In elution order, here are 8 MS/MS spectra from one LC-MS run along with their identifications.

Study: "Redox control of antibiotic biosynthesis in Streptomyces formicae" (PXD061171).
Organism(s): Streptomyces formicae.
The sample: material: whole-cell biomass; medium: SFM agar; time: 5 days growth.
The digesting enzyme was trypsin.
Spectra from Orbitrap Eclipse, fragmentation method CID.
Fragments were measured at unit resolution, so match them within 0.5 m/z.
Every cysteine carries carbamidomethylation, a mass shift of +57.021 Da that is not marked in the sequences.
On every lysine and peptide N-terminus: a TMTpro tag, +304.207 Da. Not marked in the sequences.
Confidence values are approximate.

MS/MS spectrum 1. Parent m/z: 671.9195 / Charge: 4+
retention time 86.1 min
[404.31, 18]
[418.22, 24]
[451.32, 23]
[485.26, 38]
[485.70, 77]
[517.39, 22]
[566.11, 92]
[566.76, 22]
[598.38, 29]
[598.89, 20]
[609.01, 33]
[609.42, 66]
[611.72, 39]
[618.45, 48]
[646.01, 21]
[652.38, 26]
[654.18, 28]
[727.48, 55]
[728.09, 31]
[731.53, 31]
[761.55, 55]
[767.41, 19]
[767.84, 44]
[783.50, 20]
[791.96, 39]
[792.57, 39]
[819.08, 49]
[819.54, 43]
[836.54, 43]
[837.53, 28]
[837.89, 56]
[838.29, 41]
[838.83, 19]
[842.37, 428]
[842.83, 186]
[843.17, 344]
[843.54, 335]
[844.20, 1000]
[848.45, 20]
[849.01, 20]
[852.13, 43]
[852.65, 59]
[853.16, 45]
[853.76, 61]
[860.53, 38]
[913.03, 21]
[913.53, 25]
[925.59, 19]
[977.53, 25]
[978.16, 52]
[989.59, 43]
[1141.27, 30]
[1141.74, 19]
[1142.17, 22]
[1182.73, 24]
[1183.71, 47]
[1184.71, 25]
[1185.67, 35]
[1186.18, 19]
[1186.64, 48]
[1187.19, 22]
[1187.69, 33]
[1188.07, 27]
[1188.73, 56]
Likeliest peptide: VLTIEELEGFKKPIR - 0.99
Precursor mass error: +1.1 ppm | Share of listed intensity explained: 10% | Cleavages seen: 8 of 14
Peak identities:
404.31 b(1)
517.39 b(2)
566.11 y(9) 3+
618.45 b(3)
727.48 y(7) 2+
731.53 b(4)
791.96 y(8) 2+
860.53 b(5)
913.03 y(10) 2+
989.59 b(6)
1141.27 y(14) 2+

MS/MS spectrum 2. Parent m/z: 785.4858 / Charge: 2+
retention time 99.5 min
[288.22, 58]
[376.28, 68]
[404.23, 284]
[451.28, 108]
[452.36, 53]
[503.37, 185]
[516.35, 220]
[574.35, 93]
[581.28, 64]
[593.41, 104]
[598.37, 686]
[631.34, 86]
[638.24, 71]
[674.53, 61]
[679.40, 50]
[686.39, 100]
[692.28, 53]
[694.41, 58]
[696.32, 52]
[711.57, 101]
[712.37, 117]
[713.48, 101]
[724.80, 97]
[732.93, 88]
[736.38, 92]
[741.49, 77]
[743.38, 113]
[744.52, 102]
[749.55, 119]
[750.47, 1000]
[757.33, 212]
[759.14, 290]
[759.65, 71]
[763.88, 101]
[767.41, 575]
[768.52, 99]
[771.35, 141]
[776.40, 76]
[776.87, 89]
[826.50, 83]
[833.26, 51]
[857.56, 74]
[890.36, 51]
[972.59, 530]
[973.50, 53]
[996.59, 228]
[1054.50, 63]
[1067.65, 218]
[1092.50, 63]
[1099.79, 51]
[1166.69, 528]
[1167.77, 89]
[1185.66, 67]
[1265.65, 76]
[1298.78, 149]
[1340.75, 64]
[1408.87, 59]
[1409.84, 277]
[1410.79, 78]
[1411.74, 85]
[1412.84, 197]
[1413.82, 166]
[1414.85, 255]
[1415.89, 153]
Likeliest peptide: VVAGILDNVLPR - 0.99
Precursor mass error: -0.3 ppm | Share of listed intensity explained: 38% | Cleavages seen: 9 of 11
Peak identities:
376.28 a(1)
404.23 b(1)
503.37 b(2)
574.35 b(3)
581.28 y(5)-NH3
598.37 y(5)
631.34 b(4)
696.32 y(6)-NH3
744.52 b(5)
776.40 p-H2O 2+
826.50 y(7)
857.56 b(6)
972.59 b(7)
973.50 b(7) 13C
996.59 y(9)
1067.65 y(10)
1166.69 y(11)
1167.77 y(11) 13C
1185.66 b(9)
1298.78 b(10)

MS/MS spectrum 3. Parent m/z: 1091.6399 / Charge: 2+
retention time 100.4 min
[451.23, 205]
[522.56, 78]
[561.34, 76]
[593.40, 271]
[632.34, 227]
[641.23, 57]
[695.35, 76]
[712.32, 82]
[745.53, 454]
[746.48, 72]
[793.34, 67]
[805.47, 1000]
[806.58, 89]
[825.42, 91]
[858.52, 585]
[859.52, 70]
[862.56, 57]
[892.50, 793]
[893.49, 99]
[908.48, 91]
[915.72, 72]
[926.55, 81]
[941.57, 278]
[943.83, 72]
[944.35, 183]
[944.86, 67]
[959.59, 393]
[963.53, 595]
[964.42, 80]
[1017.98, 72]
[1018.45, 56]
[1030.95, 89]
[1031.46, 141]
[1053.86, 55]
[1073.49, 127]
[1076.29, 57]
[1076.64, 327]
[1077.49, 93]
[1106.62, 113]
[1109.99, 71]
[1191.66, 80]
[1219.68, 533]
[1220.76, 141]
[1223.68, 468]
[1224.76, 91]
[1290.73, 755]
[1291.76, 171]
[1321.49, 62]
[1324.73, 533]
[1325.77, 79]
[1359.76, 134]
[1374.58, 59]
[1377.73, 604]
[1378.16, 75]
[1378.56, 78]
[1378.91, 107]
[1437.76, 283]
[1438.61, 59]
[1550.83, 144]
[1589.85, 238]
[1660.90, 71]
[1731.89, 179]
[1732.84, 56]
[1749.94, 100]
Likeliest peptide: GAQALLTFLASPDAAK - 0.99
Precursor mass error: -0.1 ppm | Share of listed intensity explained: 83% | Cleavages seen: 13 of 15
Peak identities:
451.23 y(1)
561.34 b(3)
593.40 y(3)
632.34 b(4)
745.53 b(5)
746.48 b(5) 13C
805.47 y(5)
806.58 y(5) 13C
858.52 b(6)
859.52 b(6) 13C
892.50 y(6)
893.49 y(6) 13C
941.57 b(7)-H2O
959.59 b(7)
963.53 y(7)
964.42 y(7) 13C
1076.64 y(8)
1077.49 y(8) 13C
1106.62 b(8)
1219.68 b(9)
1220.76 b(9) 13C
1223.68 y(9)
1224.76 y(9) 13C
1290.73 b(10)
1291.76 b(10) 13C
1324.73 y(10)
1325.77 y(10) 13C
1359.76 b(11)-H2O
1377.73 b(11)
1437.76 y(11)
1438.61 y(11) 13C
1550.83 y(12)
1589.85 b(13)
1660.90 b(14)
1731.89 b(15)
1732.84 b(15) 13C
1749.94 y(14)

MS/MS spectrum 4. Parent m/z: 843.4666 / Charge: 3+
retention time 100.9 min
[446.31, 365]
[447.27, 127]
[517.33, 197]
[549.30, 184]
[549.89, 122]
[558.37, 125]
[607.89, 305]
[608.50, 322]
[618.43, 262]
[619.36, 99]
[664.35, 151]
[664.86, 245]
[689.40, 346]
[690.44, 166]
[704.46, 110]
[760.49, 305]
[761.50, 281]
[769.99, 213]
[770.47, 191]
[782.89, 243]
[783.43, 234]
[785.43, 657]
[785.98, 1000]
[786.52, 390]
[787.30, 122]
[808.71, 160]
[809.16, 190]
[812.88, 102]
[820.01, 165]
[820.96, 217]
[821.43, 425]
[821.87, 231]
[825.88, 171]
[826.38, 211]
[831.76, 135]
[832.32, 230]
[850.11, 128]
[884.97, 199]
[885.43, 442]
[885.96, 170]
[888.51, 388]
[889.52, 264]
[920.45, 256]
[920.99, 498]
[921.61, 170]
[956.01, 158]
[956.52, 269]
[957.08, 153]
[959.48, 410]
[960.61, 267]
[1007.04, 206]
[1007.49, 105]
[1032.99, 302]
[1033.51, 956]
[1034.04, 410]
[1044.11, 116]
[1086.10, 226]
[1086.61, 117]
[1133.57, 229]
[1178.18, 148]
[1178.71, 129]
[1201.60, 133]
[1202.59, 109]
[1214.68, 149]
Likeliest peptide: ATGAVFTYVLGNAAGAAATASLAR - 0.90
Precursor mass error: +2.4 ppm | Share of listed intensity explained: 40% | Cleavages seen: 10 of 23
Peak identities:
446.31 y(4)
447.27 y(4) 13C
517.33 y(5)
618.43 y(6)
619.36 y(6) 13C
689.40 y(7)
690.44 y(7) 13C
704.46 b(5)
760.49 y(8)
785.43 b(13) 2+
821.43 b(14) 2+
885.43 b(16) 2+
888.51 y(10)
889.52 y(10) 13C
920.99 b(17) 2+
956.52 b(18) 2+
959.48 y(11)
960.61 y(11) 13C
1007.04 b(19) 2+
1032.99 b(20)-H2O 2+
1201.60 y(14)
1202.59 y(14) 13C
1214.68 b(9)

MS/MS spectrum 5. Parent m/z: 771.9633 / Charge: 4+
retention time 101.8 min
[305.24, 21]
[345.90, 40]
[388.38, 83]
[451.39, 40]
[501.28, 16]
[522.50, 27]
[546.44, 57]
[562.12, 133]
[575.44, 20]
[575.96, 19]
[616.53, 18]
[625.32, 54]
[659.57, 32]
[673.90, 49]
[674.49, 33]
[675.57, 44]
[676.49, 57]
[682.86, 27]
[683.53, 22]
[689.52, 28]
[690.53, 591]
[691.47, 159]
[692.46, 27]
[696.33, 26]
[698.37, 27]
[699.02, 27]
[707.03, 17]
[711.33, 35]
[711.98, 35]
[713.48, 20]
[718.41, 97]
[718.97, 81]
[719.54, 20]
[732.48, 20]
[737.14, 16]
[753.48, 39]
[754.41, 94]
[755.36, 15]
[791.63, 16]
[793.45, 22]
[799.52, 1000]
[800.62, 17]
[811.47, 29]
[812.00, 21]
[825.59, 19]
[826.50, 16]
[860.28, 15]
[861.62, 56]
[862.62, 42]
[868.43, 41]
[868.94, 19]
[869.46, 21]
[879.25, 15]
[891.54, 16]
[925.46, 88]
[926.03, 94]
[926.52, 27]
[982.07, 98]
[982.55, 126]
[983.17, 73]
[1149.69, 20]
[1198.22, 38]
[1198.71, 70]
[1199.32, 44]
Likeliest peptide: YLTAPWIGSAAVSDLLKPAAK - 0.99
Precursor mass error: +1.2 ppm | Share of listed intensity explained: 35% | Cleavages seen: 9 of 20
Peak identities:
345.90 y(4) 2+
451.39 y(1)
522.50 y(2)
562.12 y(5) 2+
682.86 b(10) 2+
690.53 y(4)
691.47 y(4) 13C
718.41 b(11) 2+
732.48 y(8) 2+
753.48 b(4)
811.47 b(13) 2+
925.46 b(15) 2+
982.55 b(16) 2+
1198.22 b(17) 2+

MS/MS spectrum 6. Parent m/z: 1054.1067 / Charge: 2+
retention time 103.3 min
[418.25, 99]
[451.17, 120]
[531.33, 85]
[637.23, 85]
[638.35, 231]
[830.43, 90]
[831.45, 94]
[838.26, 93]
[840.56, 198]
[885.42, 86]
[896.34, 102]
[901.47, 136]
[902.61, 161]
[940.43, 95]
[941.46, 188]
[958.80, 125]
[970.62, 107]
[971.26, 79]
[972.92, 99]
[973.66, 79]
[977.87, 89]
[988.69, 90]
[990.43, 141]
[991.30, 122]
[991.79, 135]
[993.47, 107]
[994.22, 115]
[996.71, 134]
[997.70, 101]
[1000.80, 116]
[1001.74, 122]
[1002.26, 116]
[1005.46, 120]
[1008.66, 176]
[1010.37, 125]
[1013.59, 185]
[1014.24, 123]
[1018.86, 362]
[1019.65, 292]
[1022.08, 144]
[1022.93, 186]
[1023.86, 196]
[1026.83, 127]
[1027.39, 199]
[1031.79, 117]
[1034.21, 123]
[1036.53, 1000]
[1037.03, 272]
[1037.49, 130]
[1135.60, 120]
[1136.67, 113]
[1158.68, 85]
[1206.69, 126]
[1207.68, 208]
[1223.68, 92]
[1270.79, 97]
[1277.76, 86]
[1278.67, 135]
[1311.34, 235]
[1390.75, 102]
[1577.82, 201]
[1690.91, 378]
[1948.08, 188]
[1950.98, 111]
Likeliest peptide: IIGELAAGQLYVSELAR - 0.90
Precursor mass error: -1.0 ppm | Share of listed intensity explained: 10% | Cleavages seen: 7 of 16
Peak identities:
418.25 b(1)
531.33 b(2)
830.43 b(5)
901.47 b(6)
1135.60 y(10)
1206.69 y(11)
1270.79 b(10)
1277.76 y(12)
1390.75 y(13)

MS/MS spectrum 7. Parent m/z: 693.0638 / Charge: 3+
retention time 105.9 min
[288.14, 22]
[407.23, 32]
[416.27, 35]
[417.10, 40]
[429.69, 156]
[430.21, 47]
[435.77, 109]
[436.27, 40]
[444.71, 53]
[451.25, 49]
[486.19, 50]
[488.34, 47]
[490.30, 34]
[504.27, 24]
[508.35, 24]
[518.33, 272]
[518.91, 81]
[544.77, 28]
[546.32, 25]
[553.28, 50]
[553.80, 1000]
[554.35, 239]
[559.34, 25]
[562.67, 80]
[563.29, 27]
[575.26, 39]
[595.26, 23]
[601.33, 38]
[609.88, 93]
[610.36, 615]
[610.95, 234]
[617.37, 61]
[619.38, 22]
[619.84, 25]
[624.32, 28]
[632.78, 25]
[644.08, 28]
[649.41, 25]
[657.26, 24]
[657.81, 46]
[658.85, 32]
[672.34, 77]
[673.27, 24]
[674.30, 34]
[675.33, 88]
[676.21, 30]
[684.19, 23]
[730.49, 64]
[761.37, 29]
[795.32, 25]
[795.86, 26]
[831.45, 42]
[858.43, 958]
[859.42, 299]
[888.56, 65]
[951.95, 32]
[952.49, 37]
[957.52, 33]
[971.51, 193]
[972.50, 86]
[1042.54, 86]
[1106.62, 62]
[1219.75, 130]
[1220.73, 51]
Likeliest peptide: LGAALTGFALPWSAEIR - 0.99
Precursor mass error: +0.2 ppm | Share of listed intensity explained: 67% | Cleavages seen: 10 of 16
Peak identities:
429.69 y(7) 2+
486.19 y(8) 2+
488.34 y(4)
518.33 a(3) or b(8) 2+
546.32 b(3)
553.80 b(9) 2+
575.26 y(5)
595.26 y(10) 2+
610.36 b(10) 2+
617.37 b(4)
674.30 y(12) 2+
730.49 b(5)
761.37 y(6)
858.43 y(7)
859.42 y(7) 13C
888.56 b(7)
971.51 y(8)
972.50 y(8) 13C
1042.54 y(9)
1106.62 b(9)
1219.75 b(10)
1220.73 b(10) 13C

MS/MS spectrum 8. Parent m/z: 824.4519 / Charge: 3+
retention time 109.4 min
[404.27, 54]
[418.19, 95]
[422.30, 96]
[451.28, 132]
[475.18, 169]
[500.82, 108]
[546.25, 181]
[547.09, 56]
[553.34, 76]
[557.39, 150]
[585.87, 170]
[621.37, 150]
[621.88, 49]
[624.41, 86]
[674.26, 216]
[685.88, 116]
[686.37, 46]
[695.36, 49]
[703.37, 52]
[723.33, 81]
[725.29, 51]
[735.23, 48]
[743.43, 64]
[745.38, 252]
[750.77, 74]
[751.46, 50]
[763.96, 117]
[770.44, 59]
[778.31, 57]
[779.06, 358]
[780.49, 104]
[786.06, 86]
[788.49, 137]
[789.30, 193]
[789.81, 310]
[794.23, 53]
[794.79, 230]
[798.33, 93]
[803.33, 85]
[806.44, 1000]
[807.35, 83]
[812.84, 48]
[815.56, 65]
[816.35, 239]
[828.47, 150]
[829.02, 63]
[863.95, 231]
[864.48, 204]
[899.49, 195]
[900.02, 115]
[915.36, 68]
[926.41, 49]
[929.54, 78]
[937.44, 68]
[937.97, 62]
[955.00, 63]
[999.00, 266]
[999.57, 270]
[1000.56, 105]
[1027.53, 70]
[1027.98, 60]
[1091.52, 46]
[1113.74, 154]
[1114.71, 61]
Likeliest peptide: AVLEVIALGAEDAVAAQAGGADR - 0.90
Precursor mass error: -0.5 ppm | Share of listed intensity explained: 39% | Cleavages seen: 11 of 22
Peak identities:
418.19 y(4)
475.18 y(5)
546.25 y(6)
547.09 y(6) 13C
674.26 y(7)
685.88 b(11) 2+
743.43 b(12) 2+
745.38 y(8)
779.06 b(13) 2+
788.49 a(5)
798.33 y(9)-H2O
816.35 y(9)
828.47 y(18) 2+ or b(14) 2+
863.95 b(15) 2+
899.49 b(16) 2+
915.36 y(10)
929.54 b(6)
999.00 y(21) 2+ or b(18) 2+
1027.53 b(19) 2+
1113.74 b(8)
1114.71 b(8) 13C